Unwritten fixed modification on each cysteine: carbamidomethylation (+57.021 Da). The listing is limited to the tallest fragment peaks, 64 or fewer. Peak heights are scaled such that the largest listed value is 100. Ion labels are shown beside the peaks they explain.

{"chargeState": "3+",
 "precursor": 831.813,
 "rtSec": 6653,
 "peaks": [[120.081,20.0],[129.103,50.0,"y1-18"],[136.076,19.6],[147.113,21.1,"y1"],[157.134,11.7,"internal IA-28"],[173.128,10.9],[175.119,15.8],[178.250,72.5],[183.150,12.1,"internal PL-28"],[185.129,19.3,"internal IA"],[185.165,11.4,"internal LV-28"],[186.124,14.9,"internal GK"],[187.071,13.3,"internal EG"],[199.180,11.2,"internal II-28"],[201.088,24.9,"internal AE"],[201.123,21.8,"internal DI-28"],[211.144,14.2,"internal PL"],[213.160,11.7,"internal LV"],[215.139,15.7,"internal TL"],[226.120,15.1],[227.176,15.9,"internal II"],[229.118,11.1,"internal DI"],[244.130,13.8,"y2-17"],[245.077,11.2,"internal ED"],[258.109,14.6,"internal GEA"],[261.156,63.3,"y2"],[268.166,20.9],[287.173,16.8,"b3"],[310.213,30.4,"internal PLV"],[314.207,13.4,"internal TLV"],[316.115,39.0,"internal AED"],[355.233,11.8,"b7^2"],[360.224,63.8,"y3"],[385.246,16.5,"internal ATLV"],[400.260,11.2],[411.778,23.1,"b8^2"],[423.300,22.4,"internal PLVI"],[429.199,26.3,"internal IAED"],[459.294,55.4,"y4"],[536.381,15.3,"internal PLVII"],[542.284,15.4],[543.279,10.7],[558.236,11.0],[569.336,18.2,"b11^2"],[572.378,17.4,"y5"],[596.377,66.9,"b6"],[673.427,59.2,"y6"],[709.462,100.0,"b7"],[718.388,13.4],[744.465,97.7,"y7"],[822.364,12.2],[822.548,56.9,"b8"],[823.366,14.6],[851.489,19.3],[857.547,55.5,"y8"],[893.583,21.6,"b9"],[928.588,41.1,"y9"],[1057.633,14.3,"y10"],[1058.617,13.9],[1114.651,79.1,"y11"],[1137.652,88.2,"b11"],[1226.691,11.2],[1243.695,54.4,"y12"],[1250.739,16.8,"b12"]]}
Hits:
#1 TGKPLVIIAEDIEGEALATLVVNK (prob. 0.99)
Modifications: none | Formula: C112H193N27O36 | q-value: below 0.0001 | Neutral mass: 2492.417 Da | Order not shown by the fragments: T1-K3, P4-V6, E10-D11

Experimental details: The analysed material came from Moorella thermoacetica ATCC 39073. Cleaved with trypsin. Mass spectrometer: Orbitrap Fusion Lumos. Fragmentation method: HCD.